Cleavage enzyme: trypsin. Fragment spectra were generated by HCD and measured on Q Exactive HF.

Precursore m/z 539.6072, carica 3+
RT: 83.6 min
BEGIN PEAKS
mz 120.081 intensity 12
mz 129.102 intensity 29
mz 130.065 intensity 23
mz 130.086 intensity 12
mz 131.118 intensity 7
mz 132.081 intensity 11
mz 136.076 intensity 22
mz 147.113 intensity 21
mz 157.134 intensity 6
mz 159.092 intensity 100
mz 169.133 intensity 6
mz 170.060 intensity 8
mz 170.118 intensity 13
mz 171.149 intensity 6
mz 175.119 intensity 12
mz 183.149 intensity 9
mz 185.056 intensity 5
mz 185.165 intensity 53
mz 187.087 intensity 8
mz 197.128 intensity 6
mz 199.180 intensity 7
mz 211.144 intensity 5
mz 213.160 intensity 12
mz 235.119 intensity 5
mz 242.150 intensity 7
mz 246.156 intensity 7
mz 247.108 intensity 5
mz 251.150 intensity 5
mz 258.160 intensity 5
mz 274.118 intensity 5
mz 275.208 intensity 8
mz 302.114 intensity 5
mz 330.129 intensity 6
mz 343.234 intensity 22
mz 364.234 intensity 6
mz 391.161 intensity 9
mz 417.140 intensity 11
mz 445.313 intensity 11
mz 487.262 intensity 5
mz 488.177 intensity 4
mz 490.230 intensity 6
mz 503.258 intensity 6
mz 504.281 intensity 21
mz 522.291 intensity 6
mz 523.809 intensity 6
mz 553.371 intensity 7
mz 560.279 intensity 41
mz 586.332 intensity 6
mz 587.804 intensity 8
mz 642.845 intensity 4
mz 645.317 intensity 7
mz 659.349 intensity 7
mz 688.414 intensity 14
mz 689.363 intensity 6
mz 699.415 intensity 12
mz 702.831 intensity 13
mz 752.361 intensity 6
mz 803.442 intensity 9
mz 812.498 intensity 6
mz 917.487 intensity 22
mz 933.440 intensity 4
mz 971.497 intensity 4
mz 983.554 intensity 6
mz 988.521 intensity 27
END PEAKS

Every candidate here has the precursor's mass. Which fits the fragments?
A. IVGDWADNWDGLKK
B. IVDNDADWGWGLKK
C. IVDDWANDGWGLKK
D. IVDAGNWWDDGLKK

The answer is C. Matched b and y ion counts: 6 for A, 8 for B, 12 for C and 7 for D.

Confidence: 99%
Annotation:
ion	m/z
y1 +K	147.11
y2 +K	275.21
y4 +GL	445.31
y6 +GW	688.41
y7 +D	803.44
y8 +N	917.49
y9 +A	988.52
y10²⁺ +W	587.80
y11²⁺ +D	645.32
y12²⁺ +D	702.83
y13²⁺ +V	752.36
b2 +IV	213.16
y1-H2O	129.10
y1-NH3	130.09
y9-NH3	971.50
a2	185.17
int. DW-CO	274.12
int. DW	302.11
int. VDD	330.13
int. DDW	417.14
int. DDWA	488.18
Imm-W	159.09
Probable second peptide in the scan: LQMEAPHIIVGTPGR [z=3] - y1 175.12, b2 242.15, y5 487.26, y6 586.33, y7 699.42, y8 812.50